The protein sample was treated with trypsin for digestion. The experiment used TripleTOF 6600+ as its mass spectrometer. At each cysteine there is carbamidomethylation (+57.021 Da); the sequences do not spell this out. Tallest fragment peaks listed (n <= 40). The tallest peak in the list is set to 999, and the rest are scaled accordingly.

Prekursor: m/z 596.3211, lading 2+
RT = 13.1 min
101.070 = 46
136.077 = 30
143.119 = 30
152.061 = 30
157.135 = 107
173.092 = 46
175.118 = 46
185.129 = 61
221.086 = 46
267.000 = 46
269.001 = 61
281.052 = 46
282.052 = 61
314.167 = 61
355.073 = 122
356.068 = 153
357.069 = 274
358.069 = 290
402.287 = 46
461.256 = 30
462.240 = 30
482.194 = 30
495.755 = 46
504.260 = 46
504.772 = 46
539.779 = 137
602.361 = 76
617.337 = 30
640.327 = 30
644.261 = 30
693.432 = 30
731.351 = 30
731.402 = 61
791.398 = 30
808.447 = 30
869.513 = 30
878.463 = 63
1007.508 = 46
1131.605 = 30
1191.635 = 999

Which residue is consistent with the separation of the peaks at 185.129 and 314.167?
The gap is 129.038, which matches glutamate (E), residue mass 129.043.

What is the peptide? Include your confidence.
LAEFEEAVKR (near certain)

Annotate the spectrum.
a2 at 157.135 | y1 at 175.118 | b2 at 185.129 | b3 at 314.167 | y3 at 402.287 | y8-NH3++ at 495.755 | y8++ at 504.260 | y9++ at 539.779 | y5 at 602.361 | y6 at 731.402 | y7 at 878.463 | y8 at 1007.508 | prec at 1191.635

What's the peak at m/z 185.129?
The ion b2 gives the peak at m/z 185.129; it corresponds to the first 2 residues (LA), charge 1+.

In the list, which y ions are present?
y1, y3, y5, y6, y7, y8 and y9.